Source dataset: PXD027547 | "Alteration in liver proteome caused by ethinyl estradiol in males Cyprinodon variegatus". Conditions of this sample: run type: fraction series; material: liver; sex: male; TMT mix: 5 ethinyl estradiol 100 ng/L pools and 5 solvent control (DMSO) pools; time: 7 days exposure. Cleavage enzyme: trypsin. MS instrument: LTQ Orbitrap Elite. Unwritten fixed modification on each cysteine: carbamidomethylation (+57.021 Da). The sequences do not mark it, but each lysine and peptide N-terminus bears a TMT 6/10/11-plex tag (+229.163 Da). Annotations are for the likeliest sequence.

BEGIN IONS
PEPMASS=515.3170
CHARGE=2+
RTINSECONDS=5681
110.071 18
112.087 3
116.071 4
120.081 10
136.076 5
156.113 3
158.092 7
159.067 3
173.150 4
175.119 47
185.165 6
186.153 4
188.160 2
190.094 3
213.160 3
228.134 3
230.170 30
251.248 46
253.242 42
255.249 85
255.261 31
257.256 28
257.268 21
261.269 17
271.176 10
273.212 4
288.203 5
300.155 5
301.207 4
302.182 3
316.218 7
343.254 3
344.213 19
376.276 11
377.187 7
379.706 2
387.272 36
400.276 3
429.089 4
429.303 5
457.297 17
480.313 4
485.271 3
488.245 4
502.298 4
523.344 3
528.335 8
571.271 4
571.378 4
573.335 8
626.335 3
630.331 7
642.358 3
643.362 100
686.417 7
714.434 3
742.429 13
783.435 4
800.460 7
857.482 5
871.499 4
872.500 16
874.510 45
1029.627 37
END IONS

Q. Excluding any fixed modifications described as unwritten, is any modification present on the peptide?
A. No.

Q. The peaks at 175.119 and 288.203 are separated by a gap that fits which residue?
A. gap=113.084; residue=leucine or isoleucine (L/I); residue mass=113.084

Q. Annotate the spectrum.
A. 175.119 is y1, 288.203 is y2, 387.272 is y3, 502.298 is y4, 573.335 is y5, 686.417 is y6, 344.213 is b1, 457.297 is b2, 528.335 is b3, 643.362 is b4, 742.429 is b5, 158.092 is y1-NH3, 271.176 is y2-NH3, 485.271 is y4-NH3, 626.335 is b4-NH3, 316.218 is a1, 429.303 is a2, 714.434 is a5, 1029.627 is precursor, 300.155 is int. IAD, 112.087 is R-NH3 immonium, 230.170 is cleaved tag

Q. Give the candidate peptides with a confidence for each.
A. NIADVIR (prob. 0.99)

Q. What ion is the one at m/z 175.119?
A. The peak at m/z 175.119 is the ion y1, which here means the last residue (R), charge 1+.